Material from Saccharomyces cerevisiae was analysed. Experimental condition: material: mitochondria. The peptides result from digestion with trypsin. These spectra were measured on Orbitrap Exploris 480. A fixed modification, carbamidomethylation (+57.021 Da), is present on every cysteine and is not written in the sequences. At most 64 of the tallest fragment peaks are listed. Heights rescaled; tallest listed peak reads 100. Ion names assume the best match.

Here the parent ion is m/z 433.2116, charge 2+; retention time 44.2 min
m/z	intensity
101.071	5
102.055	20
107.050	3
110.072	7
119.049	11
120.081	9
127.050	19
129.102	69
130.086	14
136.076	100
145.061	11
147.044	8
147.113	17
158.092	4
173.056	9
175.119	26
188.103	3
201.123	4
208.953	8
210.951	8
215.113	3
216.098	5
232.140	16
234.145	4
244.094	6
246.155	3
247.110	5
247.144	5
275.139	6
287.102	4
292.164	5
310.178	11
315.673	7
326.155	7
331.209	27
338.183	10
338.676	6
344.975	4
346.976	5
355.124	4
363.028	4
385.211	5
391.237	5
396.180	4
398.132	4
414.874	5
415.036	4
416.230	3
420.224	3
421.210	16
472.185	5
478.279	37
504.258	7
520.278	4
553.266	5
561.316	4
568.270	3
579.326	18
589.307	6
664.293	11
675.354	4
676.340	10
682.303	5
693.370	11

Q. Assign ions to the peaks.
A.
  175.119 y(1) +R
  232.140 y(2) +G
  331.209 y(3) +V
  478.279 y(4) +F
  579.326 y(5) +T
  693.370 y(6) +N
  173.056 b(2) +GD
  287.102 b(3) +N
  158.092 y(1)-NH3
  215.113 y(2)-NH3
  561.316 y(5)-H2O
  675.354 y(6)-H2O
  676.340 y(6)-NH3
  338.183 y(6)-H2O++
  338.676 y(6)-NH3++
  145.061 a(2)
  120.081 imm(F)

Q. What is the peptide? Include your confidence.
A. GDNTFVGR
Certainty: 0.99

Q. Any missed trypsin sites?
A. The peptide contains none.

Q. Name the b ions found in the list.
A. b2 and b3.

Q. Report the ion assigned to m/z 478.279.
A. The ion y(4) accounts for m/z 478.279: the last 4 residues (FVGR), charge 1+.

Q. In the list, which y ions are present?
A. y1, y2, y3, y4, y5 and y6.